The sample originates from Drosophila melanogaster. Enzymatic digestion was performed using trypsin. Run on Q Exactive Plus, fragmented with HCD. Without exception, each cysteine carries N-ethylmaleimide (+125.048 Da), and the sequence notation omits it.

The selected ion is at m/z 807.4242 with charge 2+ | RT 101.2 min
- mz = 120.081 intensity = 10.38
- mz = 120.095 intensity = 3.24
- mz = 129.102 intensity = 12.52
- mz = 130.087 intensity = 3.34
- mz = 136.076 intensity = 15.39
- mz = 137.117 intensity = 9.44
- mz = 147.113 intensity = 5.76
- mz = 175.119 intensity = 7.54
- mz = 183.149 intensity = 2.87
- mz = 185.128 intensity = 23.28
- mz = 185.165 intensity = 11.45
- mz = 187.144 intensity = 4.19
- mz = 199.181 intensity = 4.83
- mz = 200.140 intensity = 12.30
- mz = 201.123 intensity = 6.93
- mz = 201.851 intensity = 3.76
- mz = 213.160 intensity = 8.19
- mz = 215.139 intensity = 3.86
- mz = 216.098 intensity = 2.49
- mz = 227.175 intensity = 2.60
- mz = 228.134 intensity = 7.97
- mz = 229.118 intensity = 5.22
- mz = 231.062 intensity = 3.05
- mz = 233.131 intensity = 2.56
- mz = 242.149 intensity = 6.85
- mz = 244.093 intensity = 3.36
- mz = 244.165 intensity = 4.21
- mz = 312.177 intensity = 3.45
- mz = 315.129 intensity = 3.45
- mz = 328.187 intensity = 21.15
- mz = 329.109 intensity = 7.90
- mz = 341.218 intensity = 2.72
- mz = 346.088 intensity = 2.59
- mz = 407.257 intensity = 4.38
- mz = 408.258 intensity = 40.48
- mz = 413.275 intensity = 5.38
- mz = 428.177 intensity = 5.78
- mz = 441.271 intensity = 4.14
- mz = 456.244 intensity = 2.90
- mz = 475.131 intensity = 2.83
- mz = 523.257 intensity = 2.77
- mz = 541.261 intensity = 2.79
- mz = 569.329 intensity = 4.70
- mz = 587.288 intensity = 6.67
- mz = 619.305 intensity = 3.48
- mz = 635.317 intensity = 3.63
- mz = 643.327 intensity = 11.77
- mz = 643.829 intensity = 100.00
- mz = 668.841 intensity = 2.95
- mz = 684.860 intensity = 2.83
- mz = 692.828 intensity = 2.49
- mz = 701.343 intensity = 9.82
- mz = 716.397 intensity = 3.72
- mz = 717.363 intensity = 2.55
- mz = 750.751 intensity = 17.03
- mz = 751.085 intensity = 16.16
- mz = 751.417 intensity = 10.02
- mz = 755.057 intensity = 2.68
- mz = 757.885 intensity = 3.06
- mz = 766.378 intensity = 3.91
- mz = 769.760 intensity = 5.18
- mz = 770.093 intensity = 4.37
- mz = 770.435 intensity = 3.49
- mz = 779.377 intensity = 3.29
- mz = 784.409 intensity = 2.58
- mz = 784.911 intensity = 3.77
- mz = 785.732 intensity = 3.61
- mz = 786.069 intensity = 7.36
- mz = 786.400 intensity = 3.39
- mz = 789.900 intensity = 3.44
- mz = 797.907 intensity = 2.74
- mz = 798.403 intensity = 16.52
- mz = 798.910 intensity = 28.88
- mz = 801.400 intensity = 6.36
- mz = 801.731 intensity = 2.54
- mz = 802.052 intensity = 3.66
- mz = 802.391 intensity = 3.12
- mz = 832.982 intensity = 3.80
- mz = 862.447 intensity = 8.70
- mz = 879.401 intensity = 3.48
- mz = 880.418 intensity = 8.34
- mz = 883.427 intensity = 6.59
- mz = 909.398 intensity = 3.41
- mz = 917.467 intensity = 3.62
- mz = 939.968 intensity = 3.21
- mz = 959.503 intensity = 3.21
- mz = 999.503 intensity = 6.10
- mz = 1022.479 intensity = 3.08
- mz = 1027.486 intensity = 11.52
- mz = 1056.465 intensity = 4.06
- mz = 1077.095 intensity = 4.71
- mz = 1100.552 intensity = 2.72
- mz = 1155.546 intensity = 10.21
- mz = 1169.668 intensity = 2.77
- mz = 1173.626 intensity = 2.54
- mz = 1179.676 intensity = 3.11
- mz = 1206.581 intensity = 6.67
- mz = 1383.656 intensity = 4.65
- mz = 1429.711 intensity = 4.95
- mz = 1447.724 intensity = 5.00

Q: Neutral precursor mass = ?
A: The value is 1612.834 Da, the product of (m/z − 1.00728) and 2.

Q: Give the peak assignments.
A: 185.128 is y1; 408.258 is y3; 523.257 is y8^2+; 587.288 is y9^2+; 643.829 is y10^2+; 701.343 is y11^2+; 757.885 is y12^2+; 213.160 is b2; 328.187 is b3; 441.271 is b4; 569.329 is b5; 716.397 is b6; 1206.581 is b10; 1429.711 is b12; 635.317 is y10-17^2+; 1383.656 is y11-18; 692.828 is y11-17^2+; 959.503 is b8-18; 185.165 is a2; 413.275 is a4; 798.910 is parent-17^2+; 201.123 is int LD-28; 229.118 is int LD; 242.149 is int IQ; 120.081 is immonium F

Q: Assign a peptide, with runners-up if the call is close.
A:
- VLDIQFNFNDGR[Label:13C(6)15N(4)]R[Label:13C(6)15N(4)], almost certain

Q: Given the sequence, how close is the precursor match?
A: The computed m/z is 807.4185; the error is therefore +7.0 ppm.

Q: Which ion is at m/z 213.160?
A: The ion at m/z 213.160 is b2, corresponding to the first 2 residues (VL), charge 1+.

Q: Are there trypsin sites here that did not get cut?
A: Count: 0.

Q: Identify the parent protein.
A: LD07162p (vig, Q9V426), residues 363 to 375.